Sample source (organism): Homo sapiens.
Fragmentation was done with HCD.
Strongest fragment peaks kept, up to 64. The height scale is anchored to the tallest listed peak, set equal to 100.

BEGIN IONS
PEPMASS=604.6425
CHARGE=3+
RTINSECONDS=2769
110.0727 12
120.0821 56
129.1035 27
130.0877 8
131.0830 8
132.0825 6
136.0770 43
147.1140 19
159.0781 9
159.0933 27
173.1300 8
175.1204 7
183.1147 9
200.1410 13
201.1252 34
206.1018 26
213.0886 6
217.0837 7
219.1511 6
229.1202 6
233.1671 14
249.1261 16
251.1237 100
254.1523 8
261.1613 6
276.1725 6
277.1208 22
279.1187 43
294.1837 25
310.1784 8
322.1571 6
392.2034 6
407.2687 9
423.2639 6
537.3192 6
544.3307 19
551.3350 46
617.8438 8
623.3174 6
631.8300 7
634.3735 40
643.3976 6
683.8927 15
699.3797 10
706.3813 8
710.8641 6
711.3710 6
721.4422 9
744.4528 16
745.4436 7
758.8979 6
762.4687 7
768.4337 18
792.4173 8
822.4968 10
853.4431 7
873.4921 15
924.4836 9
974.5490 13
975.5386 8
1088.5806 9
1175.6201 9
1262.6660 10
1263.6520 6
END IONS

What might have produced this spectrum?
MFLSASSNTETVHIFK
Conf.: 0.99

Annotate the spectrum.
y1 +K (147.1140), y2 +F (294.1837), y3 +I (407.2687), y4 +H (544.3307), y5 +V (643.3976), y6 +T (744.4528), y7 +E (873.4921), y8 +T (974.5490), y9 +N (1088.5806), y10 +S (1175.6201), y11++ +S (631.8300), y13++ +SA (710.8641), b2 +MF (279.1187), b3 +L (392.2034), y1-H2O (129.1035), y1-NH3 (130.0877), y2-H2O (276.1725), y11-NH3++ (623.3174), y14-NH3++ (758.8979), a2 (251.1237), internal-SA-CO (131.0830), internal-SA (159.0781), internal-LS-CO (173.1300), internal-LS-H2O (183.1147), internal-LS (201.1252), internal-FL-CO (233.1671), internal-FL (261.1613), immonium H (110.0727), immonium F (120.0821), y13++ isotope (711.3710)

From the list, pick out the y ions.
y1, y2, y3, y4, y5, y6, y7, y8, y9, y10, y11 and y13.

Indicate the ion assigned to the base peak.
Peak m/z 251.1237 -> a2: the first 2 residues (MF), charge 1+, minus CO.